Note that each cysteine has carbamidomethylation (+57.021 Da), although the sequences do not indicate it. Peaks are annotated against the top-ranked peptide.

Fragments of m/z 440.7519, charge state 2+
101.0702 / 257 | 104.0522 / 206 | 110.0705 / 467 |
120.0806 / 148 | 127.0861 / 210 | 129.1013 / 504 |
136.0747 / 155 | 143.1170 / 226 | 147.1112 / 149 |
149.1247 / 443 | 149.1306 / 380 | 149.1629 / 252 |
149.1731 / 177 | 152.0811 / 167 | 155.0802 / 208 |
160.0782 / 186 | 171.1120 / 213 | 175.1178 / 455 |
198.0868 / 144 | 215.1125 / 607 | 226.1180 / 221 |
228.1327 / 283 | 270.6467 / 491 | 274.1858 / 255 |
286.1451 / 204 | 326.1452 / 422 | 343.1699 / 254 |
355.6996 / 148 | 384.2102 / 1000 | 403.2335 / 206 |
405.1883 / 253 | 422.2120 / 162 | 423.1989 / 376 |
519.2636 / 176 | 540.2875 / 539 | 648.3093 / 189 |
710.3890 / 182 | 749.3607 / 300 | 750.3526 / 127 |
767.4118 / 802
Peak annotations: y1 = 175.1178; y2 = 274.1858; y4 = 540.2875; y4²⁺ = 270.6467; y6 = 710.3890; y6²⁺ = 355.6996; y7 = 767.4118; y7²⁺ = 384.2102; b2 = 171.1120; b3 = 228.1327; a2 = 143.1170; imm H = 110.0705
Proposed peptides:
* IGGLHEVR [99%]
Mods: none | Molecular formula: C38H65N13O11 | Calculated monoisotopic mass: 879.4926 Da | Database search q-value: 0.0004 | From protein: Peroxisomal ATPase PEX1 (PEX1, O43933) | Residues: 842-849 | Protein's organism: Homo sapiens | Neutral mass: 879.489 Da

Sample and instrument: The sample originates from Homo sapiens. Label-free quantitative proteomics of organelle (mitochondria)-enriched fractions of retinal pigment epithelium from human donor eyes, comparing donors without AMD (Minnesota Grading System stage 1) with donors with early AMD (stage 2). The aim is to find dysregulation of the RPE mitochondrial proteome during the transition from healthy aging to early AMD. Conditions of this sample: material: retinal pigment epithelium, organelle-enriched fraction; clinical group: no AMD (Minnesota Grading System stage 1). Enzyme: trypsin. Instrument | Orbitrap Fusion Lumos.